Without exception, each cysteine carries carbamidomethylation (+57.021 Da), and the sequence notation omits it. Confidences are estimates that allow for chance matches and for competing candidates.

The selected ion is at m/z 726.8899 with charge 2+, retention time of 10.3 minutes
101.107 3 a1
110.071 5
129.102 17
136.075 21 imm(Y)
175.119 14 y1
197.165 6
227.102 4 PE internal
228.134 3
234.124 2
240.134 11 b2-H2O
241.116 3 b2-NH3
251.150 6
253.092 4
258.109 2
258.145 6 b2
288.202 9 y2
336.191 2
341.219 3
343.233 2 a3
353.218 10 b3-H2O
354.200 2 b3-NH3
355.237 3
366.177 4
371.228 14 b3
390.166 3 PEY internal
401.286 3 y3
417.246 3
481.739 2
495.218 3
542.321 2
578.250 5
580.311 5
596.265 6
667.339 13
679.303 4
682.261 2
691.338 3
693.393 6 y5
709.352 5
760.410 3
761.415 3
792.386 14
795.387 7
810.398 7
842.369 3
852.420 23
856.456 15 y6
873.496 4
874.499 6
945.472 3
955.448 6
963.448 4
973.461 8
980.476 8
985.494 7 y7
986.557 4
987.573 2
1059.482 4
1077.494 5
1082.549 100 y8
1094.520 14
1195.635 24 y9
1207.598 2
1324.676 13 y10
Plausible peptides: {"KELPEYYELIR": "high"}
PTMs: none; Monoisotopic mass: 1451.7660 Da; Precursor mass error: -0.5 ppm; Bond coverage: 9 of 10; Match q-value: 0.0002; Neutral mass: 1451.765 Da; Residues the ladder does not order: Y7-E8

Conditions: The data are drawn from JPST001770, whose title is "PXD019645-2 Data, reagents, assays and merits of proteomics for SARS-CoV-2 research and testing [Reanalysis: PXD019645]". Peptides were generated by digestion with trypsin. Instrument used: Orbitrap Fusion Lumos.